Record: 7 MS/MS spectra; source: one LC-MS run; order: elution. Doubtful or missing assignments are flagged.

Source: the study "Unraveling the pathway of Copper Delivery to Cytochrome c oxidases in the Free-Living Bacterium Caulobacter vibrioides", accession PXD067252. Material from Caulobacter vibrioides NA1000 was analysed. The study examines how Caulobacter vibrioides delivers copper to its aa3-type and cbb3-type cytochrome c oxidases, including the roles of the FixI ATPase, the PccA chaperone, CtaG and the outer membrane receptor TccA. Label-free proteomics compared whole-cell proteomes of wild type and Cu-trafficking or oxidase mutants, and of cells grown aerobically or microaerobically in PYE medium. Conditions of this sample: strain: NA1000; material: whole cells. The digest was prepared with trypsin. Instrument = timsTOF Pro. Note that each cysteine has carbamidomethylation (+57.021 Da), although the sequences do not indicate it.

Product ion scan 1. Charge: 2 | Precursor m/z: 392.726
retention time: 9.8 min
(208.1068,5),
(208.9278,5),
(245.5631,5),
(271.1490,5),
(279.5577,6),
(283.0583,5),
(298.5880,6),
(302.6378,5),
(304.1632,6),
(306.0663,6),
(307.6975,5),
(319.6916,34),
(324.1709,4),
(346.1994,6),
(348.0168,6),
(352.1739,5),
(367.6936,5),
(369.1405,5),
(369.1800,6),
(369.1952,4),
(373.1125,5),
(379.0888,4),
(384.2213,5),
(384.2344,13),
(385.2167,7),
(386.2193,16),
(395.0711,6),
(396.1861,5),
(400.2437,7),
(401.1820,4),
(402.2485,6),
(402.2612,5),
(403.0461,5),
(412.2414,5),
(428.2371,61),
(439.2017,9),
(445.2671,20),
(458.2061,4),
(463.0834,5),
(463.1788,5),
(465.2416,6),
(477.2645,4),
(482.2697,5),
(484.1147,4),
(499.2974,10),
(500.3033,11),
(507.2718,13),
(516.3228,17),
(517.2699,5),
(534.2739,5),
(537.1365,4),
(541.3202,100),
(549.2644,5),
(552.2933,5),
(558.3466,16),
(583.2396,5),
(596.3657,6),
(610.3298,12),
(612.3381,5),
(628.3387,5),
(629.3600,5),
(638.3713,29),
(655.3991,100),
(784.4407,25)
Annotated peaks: -
Ranked matches: no reliable match
Measured neutral mass: 783.437 Da

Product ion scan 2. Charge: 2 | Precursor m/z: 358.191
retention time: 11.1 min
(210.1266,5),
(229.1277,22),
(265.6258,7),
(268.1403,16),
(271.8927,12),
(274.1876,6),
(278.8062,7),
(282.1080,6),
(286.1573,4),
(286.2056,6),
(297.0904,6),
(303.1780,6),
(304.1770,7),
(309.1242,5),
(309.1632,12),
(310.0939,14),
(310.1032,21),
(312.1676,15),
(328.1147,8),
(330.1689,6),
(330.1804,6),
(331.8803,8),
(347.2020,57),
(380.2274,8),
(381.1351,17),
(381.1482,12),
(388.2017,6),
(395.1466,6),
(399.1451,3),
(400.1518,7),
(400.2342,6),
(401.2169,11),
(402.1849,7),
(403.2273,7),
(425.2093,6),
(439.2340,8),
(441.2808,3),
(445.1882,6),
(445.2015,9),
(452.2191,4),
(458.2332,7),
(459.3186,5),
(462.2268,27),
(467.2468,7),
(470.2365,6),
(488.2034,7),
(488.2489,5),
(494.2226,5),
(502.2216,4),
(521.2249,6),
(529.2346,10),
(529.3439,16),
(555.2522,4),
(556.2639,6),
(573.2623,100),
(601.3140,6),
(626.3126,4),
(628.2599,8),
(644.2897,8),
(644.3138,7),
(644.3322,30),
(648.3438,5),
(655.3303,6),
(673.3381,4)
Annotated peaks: -
Ranked matches: no confident match
Measured neutral mass: 714.367 Da

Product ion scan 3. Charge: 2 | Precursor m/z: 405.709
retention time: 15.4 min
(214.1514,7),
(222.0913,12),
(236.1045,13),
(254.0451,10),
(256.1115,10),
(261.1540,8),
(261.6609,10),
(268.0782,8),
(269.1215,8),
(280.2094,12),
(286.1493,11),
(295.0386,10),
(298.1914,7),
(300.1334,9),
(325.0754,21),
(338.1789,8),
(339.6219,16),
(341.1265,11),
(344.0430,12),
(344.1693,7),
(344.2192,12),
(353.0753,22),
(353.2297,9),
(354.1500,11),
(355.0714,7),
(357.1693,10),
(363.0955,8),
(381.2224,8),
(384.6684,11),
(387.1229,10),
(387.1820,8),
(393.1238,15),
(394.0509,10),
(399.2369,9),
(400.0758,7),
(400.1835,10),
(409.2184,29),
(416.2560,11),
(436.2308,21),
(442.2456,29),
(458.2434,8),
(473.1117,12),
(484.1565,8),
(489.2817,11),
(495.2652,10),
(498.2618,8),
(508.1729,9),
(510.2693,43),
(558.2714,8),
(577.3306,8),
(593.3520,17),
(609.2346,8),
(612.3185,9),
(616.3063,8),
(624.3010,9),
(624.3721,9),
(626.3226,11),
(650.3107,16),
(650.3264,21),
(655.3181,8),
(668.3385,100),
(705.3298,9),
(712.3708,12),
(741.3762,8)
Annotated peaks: y3 +SFR 409.2184; y4 +T 510.2693; y6 +GT 668.3385; y6-H2O 650.3264
Ranked matches:
#1 AAGTTSFR, probability 0.60
#2 anything else, probability 0.40
Measured neutral mass: 809.403 Da

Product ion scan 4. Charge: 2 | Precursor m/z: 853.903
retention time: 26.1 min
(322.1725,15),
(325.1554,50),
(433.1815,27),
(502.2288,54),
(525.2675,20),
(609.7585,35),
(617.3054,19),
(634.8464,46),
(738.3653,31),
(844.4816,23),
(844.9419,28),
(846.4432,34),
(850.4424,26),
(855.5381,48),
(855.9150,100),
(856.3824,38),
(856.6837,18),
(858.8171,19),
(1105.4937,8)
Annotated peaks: -
Ranked matches: no reliable match
Measured neutral mass: 1705.791 Da

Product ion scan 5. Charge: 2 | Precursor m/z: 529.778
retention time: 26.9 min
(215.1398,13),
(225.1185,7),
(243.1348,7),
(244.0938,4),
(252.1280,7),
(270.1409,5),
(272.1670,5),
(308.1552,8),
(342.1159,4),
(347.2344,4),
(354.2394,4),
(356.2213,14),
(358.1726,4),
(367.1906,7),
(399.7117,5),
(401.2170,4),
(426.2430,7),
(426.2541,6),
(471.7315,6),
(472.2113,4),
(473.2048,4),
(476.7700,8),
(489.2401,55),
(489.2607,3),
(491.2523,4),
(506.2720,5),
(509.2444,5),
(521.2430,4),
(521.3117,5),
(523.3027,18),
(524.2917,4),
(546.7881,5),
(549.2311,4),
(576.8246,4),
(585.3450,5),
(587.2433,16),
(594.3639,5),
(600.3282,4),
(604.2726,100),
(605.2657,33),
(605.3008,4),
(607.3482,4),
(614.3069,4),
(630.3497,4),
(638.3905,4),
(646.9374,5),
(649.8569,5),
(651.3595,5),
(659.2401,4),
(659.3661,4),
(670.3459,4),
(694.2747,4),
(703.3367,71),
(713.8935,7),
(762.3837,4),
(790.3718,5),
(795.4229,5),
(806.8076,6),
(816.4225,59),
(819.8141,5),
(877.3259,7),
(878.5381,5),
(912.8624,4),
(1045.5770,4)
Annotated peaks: -
Ranked matches: no peptide assigned
Measured neutral mass: 1057.541 Da

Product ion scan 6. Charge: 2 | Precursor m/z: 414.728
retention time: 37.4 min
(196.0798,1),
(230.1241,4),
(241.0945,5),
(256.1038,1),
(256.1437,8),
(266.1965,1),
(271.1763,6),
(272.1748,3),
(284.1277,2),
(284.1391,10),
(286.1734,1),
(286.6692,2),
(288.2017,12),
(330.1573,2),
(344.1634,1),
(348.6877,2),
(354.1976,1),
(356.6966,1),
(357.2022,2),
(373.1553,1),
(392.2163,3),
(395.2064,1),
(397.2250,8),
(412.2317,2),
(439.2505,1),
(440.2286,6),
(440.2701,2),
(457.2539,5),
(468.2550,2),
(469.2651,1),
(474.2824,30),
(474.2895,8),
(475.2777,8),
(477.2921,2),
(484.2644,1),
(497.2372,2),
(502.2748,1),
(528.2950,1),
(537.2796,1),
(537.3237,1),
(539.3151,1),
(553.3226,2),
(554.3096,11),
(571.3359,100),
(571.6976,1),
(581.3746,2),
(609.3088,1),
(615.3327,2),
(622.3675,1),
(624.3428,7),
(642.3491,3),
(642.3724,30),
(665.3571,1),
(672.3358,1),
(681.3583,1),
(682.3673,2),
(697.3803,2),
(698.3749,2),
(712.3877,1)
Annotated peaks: -
Ranked matches: unknown
Measured neutral mass: 827.441 Da

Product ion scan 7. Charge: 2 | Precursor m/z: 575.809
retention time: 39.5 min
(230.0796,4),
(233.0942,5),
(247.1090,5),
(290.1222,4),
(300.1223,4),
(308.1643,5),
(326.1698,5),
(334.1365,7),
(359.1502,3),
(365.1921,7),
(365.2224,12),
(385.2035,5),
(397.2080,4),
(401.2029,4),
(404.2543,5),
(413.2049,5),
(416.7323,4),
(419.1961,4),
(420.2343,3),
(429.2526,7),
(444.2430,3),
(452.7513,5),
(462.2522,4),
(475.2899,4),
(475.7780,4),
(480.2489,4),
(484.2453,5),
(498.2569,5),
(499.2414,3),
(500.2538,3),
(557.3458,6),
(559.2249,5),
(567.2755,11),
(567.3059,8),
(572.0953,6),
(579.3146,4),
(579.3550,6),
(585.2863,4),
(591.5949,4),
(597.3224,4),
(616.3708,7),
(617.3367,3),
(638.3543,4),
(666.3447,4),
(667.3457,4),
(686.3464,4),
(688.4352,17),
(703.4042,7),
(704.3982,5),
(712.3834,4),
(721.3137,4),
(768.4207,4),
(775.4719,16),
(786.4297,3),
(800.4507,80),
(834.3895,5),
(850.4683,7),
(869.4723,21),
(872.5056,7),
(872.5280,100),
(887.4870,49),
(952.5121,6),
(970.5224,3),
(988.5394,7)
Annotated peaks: y3 +AFK 365.2224; y6 +LPL 688.4352; y7 +S 775.4719; y8 +P 872.5280; y9-NH3 970.5224; precursor-NH3++ 567.3059; int DPSL 413.2049; int PLAF 429.2526
Ranked matches:
#1 YDPSLPLAFK, probability 0.70
#2 anything else, probability 0.30
Measured neutral mass: 1149.603 Da